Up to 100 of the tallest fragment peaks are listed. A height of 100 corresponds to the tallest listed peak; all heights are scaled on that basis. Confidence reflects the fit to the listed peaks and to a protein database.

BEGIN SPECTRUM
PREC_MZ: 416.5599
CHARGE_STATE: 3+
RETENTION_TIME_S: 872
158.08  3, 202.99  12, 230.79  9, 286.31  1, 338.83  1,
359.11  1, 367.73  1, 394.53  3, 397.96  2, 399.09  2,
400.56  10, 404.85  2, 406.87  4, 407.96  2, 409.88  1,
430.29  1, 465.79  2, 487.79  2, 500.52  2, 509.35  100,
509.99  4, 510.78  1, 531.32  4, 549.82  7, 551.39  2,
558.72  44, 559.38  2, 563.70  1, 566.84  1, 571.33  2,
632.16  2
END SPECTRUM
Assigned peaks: a2 = 202.99 | b2 = 230.79 | y9 2+ = 509.35 | y10-H2O 2+ = 549.82 | y10 2+ = 558.72
Proposed sequence: MVSANKELVEK
Certainty: almost certain, 99%
Calculated mass: 1246.6591 Da; Share of listed intensity explained: 75%; Bond coverage: 2 of 10; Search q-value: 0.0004; From protein: Peptidoglycan hydrolase CwlO-like protein (C8U37_10364, A0A2T5IPG4); Residues: 143-153; Protein's organism: Trichococcus patagoniensis; Precursor neutral mass: 1246.658 Da

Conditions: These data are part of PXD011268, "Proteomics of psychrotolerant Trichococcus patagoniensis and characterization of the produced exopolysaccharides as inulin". Source organism: Trichococcus patagoniensis. Conditions of this sample: strain: DSM 18806T; material: cells; treatment: growth at 30 °C; extract: French press lysate, in-gel tryptic digest; fraction: gel slice a. Proteins were cut into peptides with trypsin. Spectra were recorded on LTQ Orbitrap using CID fragmentation. Fragment masses are of low resolution, good to about 0.5 m/z.